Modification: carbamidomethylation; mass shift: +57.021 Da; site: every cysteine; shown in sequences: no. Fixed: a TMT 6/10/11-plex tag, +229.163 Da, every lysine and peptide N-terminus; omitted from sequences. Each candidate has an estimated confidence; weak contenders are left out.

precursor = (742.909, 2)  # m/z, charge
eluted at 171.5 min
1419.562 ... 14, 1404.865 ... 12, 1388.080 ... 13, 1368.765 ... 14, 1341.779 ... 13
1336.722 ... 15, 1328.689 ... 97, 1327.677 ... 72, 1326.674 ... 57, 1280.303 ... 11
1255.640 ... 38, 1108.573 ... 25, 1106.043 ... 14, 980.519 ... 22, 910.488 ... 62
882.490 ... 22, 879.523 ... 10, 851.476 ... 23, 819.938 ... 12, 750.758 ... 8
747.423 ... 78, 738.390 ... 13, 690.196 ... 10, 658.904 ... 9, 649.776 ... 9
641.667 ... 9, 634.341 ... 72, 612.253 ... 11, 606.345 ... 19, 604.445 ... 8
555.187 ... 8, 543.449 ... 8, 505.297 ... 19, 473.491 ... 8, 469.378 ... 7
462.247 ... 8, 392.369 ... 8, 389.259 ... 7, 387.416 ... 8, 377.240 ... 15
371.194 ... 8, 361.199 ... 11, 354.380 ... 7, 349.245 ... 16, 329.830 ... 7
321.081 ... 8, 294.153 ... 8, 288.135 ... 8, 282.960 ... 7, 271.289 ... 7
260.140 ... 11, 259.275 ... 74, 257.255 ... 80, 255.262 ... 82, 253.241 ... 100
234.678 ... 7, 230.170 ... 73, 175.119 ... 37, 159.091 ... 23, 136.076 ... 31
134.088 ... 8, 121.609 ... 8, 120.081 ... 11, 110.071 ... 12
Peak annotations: 175.119: y1; 361.199: y2; 462.247: y3; 738.390: y5; 851.476: y6; 980.519: y7; 1108.573: y8; 377.240: b1; 505.297: b2; 634.341: b3; 747.423: b4; 910.488: b5; 349.245: a1; 606.345: a3; 882.490: a5; 371.194: int. QEL; 120.081: immonium F; 136.076: immonium Y; 159.091: immonium W; 230.170: cleaved tag
Candidate peptides:
1. FQELYITWR [0.99]
Chemical formula: C69[13C]4H106N15[15N]O17
Backbone bonds with an ion: 8 of 8
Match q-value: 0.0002
Source protein: ADP/ATP translocase (MGAL_10B012675, A0A8B6GV47)
Position in protein: 290-298
Residues the ladder does not order: none

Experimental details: Biological source: Mytilus galloprovincialis. Digestion protease: trypsin. The data come from LTQ Orbitrap Elite.